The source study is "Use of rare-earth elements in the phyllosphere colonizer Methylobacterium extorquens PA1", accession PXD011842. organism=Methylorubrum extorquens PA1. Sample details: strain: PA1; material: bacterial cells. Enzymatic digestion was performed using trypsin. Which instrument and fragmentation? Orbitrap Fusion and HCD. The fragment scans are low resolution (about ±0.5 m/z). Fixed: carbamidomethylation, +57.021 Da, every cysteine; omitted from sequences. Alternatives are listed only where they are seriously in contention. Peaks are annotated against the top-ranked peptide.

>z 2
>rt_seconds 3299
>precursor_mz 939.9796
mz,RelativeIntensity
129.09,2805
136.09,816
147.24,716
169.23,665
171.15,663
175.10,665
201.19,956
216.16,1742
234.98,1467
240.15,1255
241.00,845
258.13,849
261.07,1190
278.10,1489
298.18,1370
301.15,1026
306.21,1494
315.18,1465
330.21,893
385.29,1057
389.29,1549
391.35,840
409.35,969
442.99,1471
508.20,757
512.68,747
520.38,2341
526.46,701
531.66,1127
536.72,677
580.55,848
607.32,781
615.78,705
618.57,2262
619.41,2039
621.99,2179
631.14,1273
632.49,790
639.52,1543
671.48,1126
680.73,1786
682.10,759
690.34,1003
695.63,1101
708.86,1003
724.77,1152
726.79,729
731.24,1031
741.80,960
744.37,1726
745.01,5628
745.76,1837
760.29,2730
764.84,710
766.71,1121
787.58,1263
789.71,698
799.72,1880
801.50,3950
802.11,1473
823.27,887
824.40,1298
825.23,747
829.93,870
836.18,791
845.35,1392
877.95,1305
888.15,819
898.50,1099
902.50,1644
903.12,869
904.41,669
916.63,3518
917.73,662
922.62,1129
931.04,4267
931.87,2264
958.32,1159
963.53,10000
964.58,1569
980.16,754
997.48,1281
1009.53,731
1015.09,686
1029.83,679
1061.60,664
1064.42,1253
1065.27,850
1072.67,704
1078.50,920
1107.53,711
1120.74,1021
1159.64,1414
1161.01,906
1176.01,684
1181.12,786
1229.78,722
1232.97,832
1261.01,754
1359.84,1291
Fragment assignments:
mz,ion
278.10,y3 +SDG
391.35,y4 +L
520.38,y5 +E
916.63,y9
171.15,b2 +GL
963.53,b9
1159.64,b11 +PV
1359.84,b13 +TV
745.01,b14^2 +E
898.50,y9-H2O
508.20,b5-NH3
801.50,b15^2 or y8-H2O
931.04,precursor-H2O^2
917.73,y9 isotope
964.58,b9 isotope
Candidates: {"GLEKPSDHVPVTVELSDG": "almost certain, 99%"}
Molecular formula: C81H131N21O30; Calculated mass: 1877.9371 Da; Precursor mass error: +4.0 ppm; Matched intensity: 29%; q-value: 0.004; Observed mass: 1877.945 Da; Residues the ladder does not order: G1-L2, E3-V9, P10-V11, T12-V13, S16-G18